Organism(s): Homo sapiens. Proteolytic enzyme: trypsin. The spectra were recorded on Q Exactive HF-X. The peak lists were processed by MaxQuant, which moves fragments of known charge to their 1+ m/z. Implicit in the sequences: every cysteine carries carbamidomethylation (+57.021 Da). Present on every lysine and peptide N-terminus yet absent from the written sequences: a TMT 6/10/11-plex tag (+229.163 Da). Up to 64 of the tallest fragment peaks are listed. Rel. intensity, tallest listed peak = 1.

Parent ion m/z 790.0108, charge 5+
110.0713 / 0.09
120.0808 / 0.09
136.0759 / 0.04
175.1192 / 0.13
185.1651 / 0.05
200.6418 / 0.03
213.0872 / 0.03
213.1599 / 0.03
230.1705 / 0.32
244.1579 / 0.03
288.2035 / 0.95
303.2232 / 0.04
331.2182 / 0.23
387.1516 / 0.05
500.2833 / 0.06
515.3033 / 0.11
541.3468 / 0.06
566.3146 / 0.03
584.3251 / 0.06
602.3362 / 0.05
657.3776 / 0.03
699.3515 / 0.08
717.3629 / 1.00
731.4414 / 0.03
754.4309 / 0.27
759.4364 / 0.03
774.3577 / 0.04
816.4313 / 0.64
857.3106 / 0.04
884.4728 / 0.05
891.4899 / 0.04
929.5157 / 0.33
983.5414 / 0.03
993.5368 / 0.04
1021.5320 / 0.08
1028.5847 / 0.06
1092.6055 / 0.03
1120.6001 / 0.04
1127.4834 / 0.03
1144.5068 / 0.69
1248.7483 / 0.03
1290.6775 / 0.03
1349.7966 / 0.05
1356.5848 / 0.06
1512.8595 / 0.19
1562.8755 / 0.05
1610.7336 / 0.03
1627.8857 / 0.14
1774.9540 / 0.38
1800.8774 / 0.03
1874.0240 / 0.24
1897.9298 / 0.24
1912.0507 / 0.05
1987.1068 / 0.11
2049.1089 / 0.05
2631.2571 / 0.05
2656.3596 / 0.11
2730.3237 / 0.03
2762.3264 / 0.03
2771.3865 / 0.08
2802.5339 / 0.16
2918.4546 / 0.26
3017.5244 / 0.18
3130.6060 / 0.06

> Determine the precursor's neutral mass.
By the relation M = (m/z − 1.00728) × 5, M is 3945.018 Da.

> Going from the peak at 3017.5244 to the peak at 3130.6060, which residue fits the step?
The difference is 113.0816, which corresponds to leucine or isoleucine (L/I), residue mass 113.0841.

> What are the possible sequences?
TPSSDVLVFDYTKHPSKPDPSGECNPDLR (prob. 0.99)

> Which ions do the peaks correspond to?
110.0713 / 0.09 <H immonium>
120.0808 / 0.09 <F immonium>
136.0759 / 0.04 <Y immonium>
175.1192 / 0.13 <y1>
185.1651 / 0.05 <int(VL-CO)>
200.6418 / 0.03 <?>
213.0872 / 0.03 <int(PD)>
213.1599 / 0.03 <int(VL)>
230.1705 / 0.32 <cleaved tag>
244.1579 / 0.03 <?>
288.2035 / 0.95 <y2>
303.2232 / 0.04 <a1>
331.2182 / 0.23 <b1>
387.1516 / 0.05 <int(PSSD)>
500.2833 / 0.06 <y4>
515.3033 / 0.11 <b3>
541.3468 / 0.06 <?>
566.3146 / 0.03 <?>
584.3251 / 0.06 <b4-H2O>
602.3362 / 0.05 <b4>
657.3776 / 0.03 <int(SKPD)>
699.3515 / 0.08 <b5-H2O>
717.3629 / 1.00 <b5>
731.4414 / 0.03 <?>
754.4309 / 0.27 <int(PSKPD)>
759.4364 / 0.03 <int(YTKH)>
774.3577 / 0.04 <y6>
816.4313 / 0.64 <b6>
857.3106 / 0.04 <?>
884.4728 / 0.05 <?>
891.4899 / 0.04 <?>
929.5157 / 0.33 <b7>
983.5414 / 0.03 <?>
993.5368 / 0.04 <?>
1021.5320 / 0.08 <?>
1028.5847 / 0.06 <b8>
1092.6055 / 0.03 <?>
1120.6001 / 0.04 <?>
1127.4834 / 0.03 <y10-NH3>
1144.5068 / 0.69 <y10>
1248.7483 / 0.03 <?>
1290.6775 / 0.03 <b10>
1349.7966 / 0.05 <?>
1356.5848 / 0.06 <y12>
1512.8595 / 0.19 <?>
1562.8755 / 0.05 <?>
1610.7336 / 0.03 <?>
1627.8857 / 0.14 <?>
1774.9540 / 0.38 <?>
1800.8774 / 0.03 <y14>
1874.0240 / 0.24 <?>
1897.9298 / 0.24 <y15>
1912.0507 / 0.05 <b13>
1987.1068 / 0.11 <?>
2049.1089 / 0.05 <b14>
2631.2571 / 0.05 <?>
2656.3596 / 0.11 <y19>
2730.3237 / 0.03 <?>
2762.3264 / 0.03 <?>
2771.3865 / 0.08 <y20>
2802.5339 / 0.16 <b19>
2918.4546 / 0.26 <y21>
3017.5244 / 0.18 <y22>
3130.6060 / 0.06 <y23>

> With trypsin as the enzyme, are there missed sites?
After K13; 1 in total.

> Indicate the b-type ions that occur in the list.
b1, b3, b4, b5, b6, b7, b8, b10, b13, b14 and b19.

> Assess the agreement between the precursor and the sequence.
The theoretical value, m/z 790.0110, yields a relative error of -0.3 ppm.